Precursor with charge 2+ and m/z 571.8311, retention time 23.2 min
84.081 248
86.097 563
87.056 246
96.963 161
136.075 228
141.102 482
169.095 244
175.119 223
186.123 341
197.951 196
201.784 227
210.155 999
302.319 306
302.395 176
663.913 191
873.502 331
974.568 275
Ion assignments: y1 +R 175.119; y8 873.502; y9 +T 974.568; b2 +AP 169.095; a2 141.102; imm L/I 86.097; imm N 87.056
Candidates: {"APTGSNTILIR": "fairly high, 90%"}
Formula: C49H87N15O16 | Error: +1.9 ppm | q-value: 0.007 | Observed mass: 1141.648 Da | Order taken from the database: A1-P2, G4-I10

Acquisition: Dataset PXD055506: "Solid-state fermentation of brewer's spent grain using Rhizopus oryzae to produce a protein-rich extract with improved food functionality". Organisms in this study: Hordeum vulgare and Rhizopus arrhizus. Proteins extracted in iST PreOmics Lyse buffer with focused ultrasonication, digested with the iST PreOmics kit; LC-MS/MS on a Q Exactive HF. Recorded for this sample: treatment: solid-state fermentation with Rhizopus oryzae; material: brewer's spent grain. Peptides were produced with trypsin as the protease. Setup: Q Exactive HF, HCD.